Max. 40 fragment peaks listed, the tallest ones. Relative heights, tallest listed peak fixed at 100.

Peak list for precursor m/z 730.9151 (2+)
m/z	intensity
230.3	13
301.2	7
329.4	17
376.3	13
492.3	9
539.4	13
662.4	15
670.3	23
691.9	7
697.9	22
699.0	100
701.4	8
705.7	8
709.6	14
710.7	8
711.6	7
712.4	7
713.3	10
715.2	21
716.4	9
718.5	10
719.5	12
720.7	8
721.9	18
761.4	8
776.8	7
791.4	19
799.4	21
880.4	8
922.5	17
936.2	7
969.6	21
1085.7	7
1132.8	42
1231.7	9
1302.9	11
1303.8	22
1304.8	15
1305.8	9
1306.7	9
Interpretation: [TMT6plex]-VYK[Acetyl]EMYK[TMT6plex], 0.99
Cleavages seen: 6 of 6; Measured neutral mass: 1459.816 Da; Stretches of unproven order: none
Marked peaks:
230.3	13	?
301.2	7	a1
329.4	17	b1
376.3	13	y1
492.3	9	b2
539.4	13	y2
662.4	15	b3
670.3	23	y3
691.9	7	?
697.9	22	?
699.0	100	?
701.4	8	?
705.7	8	?
709.6	14	?
710.7	8	?
711.6	7	?
712.4	7	?
713.3	10	?
715.2	21	?
716.4	9	?
718.5	10	?
719.5	12	?
720.7	8	?
721.9	18	precursor-H2O 2+
761.4	8	?
776.8	7	?
791.4	19	b4
799.4	21	y4
880.4	8	?
922.5	17	b5
936.2	7	?
969.6	21	y5
1085.7	7	b6
1132.8	42	y6
1231.7	9	?
1302.9	11	?
1303.8	22	?
1304.8	15	?
1305.8	9	?
1306.7	9	?

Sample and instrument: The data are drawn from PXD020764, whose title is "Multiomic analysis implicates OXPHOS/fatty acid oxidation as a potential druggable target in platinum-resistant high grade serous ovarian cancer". The sample was sourced from Homo sapiens. Recorded for this sample: material: cells; health: high grade serous ovarian cancer; extract: acetyl-lysine peptide enrichment (acetylome); multiplexed conditions: cell line pairs (platinum-sensitive and resistant), carboplatin 8 h, 24 h or vehicle, plus bridge channel. Digest: trypsin. The instrument was Orbitrap Fusion, and the fragmentation method was CID. MS2 resolution: low (0.5 m/z tolerance).